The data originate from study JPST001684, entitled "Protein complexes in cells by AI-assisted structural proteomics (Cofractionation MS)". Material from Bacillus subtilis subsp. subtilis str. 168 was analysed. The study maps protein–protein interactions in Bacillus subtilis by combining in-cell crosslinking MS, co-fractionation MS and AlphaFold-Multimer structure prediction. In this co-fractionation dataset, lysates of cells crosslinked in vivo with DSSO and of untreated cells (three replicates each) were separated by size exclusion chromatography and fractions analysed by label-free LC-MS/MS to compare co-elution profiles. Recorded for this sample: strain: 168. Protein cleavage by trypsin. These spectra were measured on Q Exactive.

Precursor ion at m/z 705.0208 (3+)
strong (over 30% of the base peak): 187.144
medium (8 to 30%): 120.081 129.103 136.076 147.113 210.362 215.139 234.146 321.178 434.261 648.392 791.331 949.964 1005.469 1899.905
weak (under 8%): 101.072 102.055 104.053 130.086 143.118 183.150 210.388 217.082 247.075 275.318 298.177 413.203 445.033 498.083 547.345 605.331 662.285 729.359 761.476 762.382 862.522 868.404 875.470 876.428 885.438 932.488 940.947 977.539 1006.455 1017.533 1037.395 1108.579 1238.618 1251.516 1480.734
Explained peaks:
m/z 147.113: y1 +K
m/z 234.146: y2 +S
m/z 321.178: y3 +S
m/z 434.261: y4 +L
m/z 547.345: y5 +L
m/z 648.392: y6 +T
m/z 761.476: y7 +L
m/z 862.522: y8 +T
m/z 977.539: y9 +D
m/z 1108.579: y10 +M
m/z 885.438: y15(2+)
m/z 949.964: y16(2+) +E
m/z 215.139: b2 +TL
m/z 729.359: b6
m/z 876.428: b7 +F
m/z 1005.469: b8 +E
m/z 1251.516: b10 +MD
m/z 129.103: y1-18
m/z 130.086: y1-17
m/z 1480.734: y13-18
m/z 940.947: y16-18(2+)
m/z 187.144: a2
m/z 217.082: internal DT
m/z 247.075: internal MD
m/z 102.055: Imm-E
m/z 104.053: Imm-M
m/z 120.081: Imm-F
Call: TLEDRNFEMDTLTLLSSK (confidence 99%)
Mods: none
Molecular formula: C90H149N23O33S
Theoretical neutral mass: 2112.0409 Da
Cleavages seen: 14 of 17
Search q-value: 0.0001